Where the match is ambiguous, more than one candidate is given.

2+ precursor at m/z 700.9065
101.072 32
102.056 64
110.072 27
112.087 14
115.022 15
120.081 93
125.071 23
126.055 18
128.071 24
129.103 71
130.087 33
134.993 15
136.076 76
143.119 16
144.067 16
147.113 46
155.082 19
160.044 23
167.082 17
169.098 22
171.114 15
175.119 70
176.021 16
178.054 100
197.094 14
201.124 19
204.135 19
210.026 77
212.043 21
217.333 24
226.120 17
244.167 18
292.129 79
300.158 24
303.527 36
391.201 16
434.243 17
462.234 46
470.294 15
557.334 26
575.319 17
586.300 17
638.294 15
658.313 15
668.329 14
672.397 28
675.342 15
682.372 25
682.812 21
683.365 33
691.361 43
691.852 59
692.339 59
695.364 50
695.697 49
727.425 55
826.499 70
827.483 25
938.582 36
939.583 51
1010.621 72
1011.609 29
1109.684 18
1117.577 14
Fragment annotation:
112.09 immonium R-NH3
120.08 immonium F
129.10 y1-H2O
130.09 y1-NH3
147.11 y1
204.14 y2
292.13 b3
391.20 b4
434.24 a5
462.23 b5
470.29 y9²⁺
575.32 b6
727.43 y7
826.50 y8
939.58 y9
1010.62 y10
1109.68 y11
Proposed peptide: SGFVAIVGRPNVGK
Confidence: 0.99
Modifications: none
Chemical formula: C63H105N19O17
Share of listed intensity explained: 34%
Backbone bonds with an ion: 7 of 13
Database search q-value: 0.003
Order not shown by the fragments: S1-F3, G8-V12

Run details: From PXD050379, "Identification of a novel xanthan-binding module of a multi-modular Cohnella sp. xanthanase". Sample: Cohnella sp. Recorded for this sample: strain: 56 VKM B-36720; genome: JAZDQE000000000; material: culture supernatant (secretome); extract: in-gel tryptic digest. Protease: trypsin. The instrument was Q Exactive HF, and the fragmentation method was HCD.